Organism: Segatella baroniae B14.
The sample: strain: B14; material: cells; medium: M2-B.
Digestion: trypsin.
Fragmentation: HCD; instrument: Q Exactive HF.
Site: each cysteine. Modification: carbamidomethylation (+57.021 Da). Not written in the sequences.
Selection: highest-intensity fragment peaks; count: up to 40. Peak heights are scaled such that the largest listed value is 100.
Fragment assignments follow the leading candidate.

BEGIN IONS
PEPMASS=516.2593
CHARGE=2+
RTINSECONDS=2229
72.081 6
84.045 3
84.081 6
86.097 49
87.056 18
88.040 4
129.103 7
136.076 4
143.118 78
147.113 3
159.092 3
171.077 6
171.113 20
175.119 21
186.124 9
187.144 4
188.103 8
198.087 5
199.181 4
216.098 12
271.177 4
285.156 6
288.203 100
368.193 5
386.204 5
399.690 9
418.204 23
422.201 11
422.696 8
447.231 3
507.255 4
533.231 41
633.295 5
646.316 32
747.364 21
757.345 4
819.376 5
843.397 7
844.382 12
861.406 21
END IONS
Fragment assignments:
- 84.045: imm. E-H2O
- 86.097: imm. L/I
- 87.056: imm. N
- 88.040: imm. D
- 143.118: a2
- 171.113: b2
- 175.119: y1
- 188.103: int(NT-CO)
- 198.087: int(NT-H2O)
- 216.098: int(NT)
- 285.156: b3
- 368.193: b4-H2O
- 386.204: b4
- 418.204: y3
- 422.201: y7-H2O^2
- 422.696: y7-NH3^2
- 507.255: precursor-H2O^2
- 533.231: y4
- 646.316: y5
- 747.364: y6
- 843.397: y7-H2O
- 844.382: y7-NH3
- 861.406: y7
Best candidate: GLNTLDNER
Assignment confidence: 99%
PTMs: none | Molecular formula: C41H70N14O17 | Theoretical neutral mass: 1030.5043 Da | Precursor error: -0.3 ppm | Species: Segatella baroniae | Measured neutral mass: 1030.504 Da